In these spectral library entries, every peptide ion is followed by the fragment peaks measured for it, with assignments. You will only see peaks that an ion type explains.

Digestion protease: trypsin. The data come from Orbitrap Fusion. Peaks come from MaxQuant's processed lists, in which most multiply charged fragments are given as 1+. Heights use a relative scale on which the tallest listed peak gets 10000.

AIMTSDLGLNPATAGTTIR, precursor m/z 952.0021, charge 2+
157.13/1990 <a2>
185.13/1830 <b2>
547.32/994 <y5>
618.35/881 <y6>
719.41/640 <y7>
887.50/10000 <y9>
1001.54/4888 <y10>
1171.65/4072 <y12>
1399.75/739 <y14>
Est. probability: 0.99

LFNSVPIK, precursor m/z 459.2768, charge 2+
120.08/10000 <imm. F>
129.10/1458 <y1-18>
130.09/952 <y1-17>
147.11/3093 <y1>
183.15/1356 <internal PI-28>
202.08/328 <internal NS>
211.14/1044 <internal PI>
233.17/6138 <a2>
260.19/254 <y2>
261.16/901 <b2>
262.12/246 <internal FN>
301.15/438 <internal NSV>
339.24/303 <y3-18>
357.25/8872 <y3>
456.32/313 <y4>
543.35/501 <y5>
640.37/426 <y6-17>
657.39/3660 <y6>
804.46/1953 <y7>
Est. probability: 0.99